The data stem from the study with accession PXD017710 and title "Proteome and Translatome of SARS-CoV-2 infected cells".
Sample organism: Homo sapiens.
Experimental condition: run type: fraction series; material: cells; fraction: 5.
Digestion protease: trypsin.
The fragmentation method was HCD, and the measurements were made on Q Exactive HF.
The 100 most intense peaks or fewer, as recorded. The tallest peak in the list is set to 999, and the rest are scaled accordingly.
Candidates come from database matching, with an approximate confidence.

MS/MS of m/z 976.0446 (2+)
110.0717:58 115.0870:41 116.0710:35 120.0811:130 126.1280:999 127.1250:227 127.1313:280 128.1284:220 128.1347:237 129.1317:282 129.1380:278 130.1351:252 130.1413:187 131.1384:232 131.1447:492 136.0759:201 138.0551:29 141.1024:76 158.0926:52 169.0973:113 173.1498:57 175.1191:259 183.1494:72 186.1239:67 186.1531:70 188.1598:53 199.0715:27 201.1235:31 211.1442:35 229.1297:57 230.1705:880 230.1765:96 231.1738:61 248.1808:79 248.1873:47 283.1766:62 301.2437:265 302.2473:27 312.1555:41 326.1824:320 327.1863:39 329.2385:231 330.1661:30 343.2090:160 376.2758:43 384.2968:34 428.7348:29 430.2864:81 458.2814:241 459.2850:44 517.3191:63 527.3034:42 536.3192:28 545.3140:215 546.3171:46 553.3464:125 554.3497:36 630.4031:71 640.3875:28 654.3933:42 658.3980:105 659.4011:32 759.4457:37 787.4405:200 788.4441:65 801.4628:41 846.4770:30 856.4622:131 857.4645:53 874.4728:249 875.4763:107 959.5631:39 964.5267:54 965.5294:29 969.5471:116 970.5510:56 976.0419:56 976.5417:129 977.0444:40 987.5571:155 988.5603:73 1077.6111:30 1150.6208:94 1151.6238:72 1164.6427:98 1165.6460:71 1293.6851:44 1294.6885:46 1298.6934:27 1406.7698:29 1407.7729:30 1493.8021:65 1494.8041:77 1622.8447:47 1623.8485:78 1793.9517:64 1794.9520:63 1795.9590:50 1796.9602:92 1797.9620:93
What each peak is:
ion	m/z
y1	175.1191
y3	343.2090
y5	553.3464
y6	654.3933
y7	801.4628
y8	964.5267
y9	1077.6111
y10	1164.6427
y11	1293.6851
y12	1406.7698
y13	1493.8021
y14	1622.8447
b1	329.2385
b2	458.2814
b3	545.3140
b4	658.3980
b5	787.4405
b6	874.4728
b7	987.5571
b8	1150.6208
y1-NH3	158.0926
y2-NH3	229.1297
y3-NH3	326.1824
y5-NH3	536.3192
b3-H2O	527.3034
b4-H2O	640.3875
b6-H2O	856.4622
b7-H2O	969.5471
a1	301.2437
a2	430.2864
a3	517.3191
a4	630.4031
a5	759.4457
a6	846.4770
a7	959.5631
p(2+)	976.0419
int. PA-CO	141.1024
int. PA	169.0973
int. PI-CO	183.1494
int. SL	201.1235
int. PI	211.1442
int. ESL-H2O	312.1555
int. ESL	330.1661
Imm-F	120.0811
Imm-Y	136.0759
cleaved tag	230.1705
tag reporter	126.1280
tag reporter	127.1250
tag reporter	127.1313
tag reporter	128.1284
tag reporter	128.1347
tag reporter	129.1317
tag reporter	129.1380
tag reporter	130.1351
tag reporter	130.1413
tag reporter	131.1384
tag reporter	131.1447
cleaved tag iso1	231.1738
a1 iso1	302.2473
y3-NH3 iso1	327.1863
b2 iso1	459.2850
b3 iso1	546.3171
y5 iso1	554.3497
b4 iso1	659.4011
b5 iso1	788.4441
b6-H2O iso1	857.4645
b6 iso1	875.4763
y8 iso1	965.5294
b7-H2O iso1	970.5510
p(2+) iso1	976.5417
p(2+) iso2	977.0444
b7 iso1	988.5603
b8 iso1	1151.6238
y10 iso1	1165.6460
y11 iso1	1294.6885
y12 iso1	1407.7729
y13 iso1	1494.8041
y14 iso1	1623.8485
Possible sequences:
#1 [+229.1629]-VESLESLYFTPIPAR [secure, 99%]
Modifications: a TMT 6/10/11-plex tag on the N-terminus | Error: +4.2 ppm | Share of listed intensity explained: 90% | Cleavages seen: 12 of 14 | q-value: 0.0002 | Organism: Homo sapiens | Observed mass: 1950.075 Da | Residues the ladder does not order: P11-I12, P13-A14